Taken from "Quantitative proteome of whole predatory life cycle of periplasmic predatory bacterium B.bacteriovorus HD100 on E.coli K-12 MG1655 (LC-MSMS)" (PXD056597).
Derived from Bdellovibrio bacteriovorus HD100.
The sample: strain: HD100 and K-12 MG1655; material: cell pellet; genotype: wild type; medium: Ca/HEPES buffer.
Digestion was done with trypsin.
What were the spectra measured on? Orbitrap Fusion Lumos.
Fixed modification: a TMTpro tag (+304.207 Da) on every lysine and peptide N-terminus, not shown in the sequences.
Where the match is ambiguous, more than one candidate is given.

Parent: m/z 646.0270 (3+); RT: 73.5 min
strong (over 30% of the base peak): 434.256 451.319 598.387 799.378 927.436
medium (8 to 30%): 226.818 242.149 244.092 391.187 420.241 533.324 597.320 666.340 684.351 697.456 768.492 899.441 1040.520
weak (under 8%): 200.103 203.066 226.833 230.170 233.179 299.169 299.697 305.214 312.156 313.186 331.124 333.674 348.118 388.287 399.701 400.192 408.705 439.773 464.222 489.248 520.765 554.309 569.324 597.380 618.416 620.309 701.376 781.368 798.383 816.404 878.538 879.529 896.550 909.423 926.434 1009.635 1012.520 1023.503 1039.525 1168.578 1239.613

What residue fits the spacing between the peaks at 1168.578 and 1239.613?
The separation is 71.035, consistent with alanine (A) at residue mass 71.037.

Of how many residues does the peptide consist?
Its length is 11 residues.

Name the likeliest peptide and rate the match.
* EYSDQIQAVFK | high, 99%

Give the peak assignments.
451.319 = y1, 598.387 = y2, 299.697 = y2²⁺, 697.456 = y3, 768.492 = y4, 896.550 = y5, 1009.635 = y6, 434.256 = b1, 597.320 = b2, 684.351 = b3, 799.378 = b4, 927.436 = b5, 1040.520 = b6, 1168.578 = b7, 1239.613 = b8, 879.529 = y5-NH3, 666.340 = b3-H2O, 781.368 = b4-H2O, 909.423 = b5-H2O, 569.324 = a2, 899.441 = a5, 1012.520 = a6, 200.103 = internal QA, 203.066 = internal SD, 242.149 = internal QI, 244.092 = internal DQ, 299.169 = internal QAV, 313.186 = internal IQA, 331.124 = internal SDQ, 305.214 = intact tag

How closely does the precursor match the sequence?
The calculated m/z equals 646.0272; accordingly, the error equals -0.4 ppm.

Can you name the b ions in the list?
b1, b2, b3, b4, b5, b6, b7 and b8.

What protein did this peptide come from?
Uncharacterized protein (Bd2087, Q6MLC5), residues 17 to 27.

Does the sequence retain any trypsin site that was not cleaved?
Count: 0.